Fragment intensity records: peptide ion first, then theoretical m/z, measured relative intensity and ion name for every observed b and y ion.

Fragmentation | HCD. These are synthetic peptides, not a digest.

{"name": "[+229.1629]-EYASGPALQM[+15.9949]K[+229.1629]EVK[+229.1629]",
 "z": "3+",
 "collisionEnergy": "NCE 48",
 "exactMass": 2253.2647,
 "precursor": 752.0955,
 "moz": [359.213,376.276,475.344,481.326,522.276,593.313,604.387,680.345,737.367,834.419,905.457,961.645,1018.541,1146.599],
 "relInt": [100,40,20,4,50,30,9,22,32,5,18,1,5,2],
 "assignment": ["b1","y1","y2","y4++","b2","b3","y3","b4","b5","b6","b7","y4","b8","b9"]}

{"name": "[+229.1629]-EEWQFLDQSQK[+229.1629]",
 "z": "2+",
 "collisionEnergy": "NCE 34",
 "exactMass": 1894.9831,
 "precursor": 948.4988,
 "moz": [359.213,376.276,488.255,504.334,591.366,674.335,719.425,802.393,834.452,947.536,949.462,1062.546,1094.604,1177.573,1222.663,1305.631,1392.663,1408.742,1520.722,1537.785],
 "relInt": [48,55,89,28,44,47,100,72,48,42,59,26,46,80,18,14,9,20,8,11],
 "assignment": ["b1","y1","b2","y2","y3","b3","y4","b4","y5","y6","b5","b6","y7","b7","y8","b8","b9","y9","b10","y10"]}

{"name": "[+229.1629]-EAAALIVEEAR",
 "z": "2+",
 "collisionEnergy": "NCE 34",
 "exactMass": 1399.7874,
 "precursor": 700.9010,
 "moz": [175.119,246.156,359.213,375.199,430.250,501.287,504.241,572.324,603.310,685.408,716.394,798.492,829.478,897.561,900.515,971.552,1026.603,1042.589,1155.646,1226.683],
 "relInt": [49,100,46,29,27,23,4,35,9,71,12,49,8,18,11,13,15,25,18,7],
 "assignment": ["y1","y2","b1","y3","b2","b3","y4","b4","y5","b5","y6","b6","y7","b7","y8","y9","b8","y10","b9","b10"]}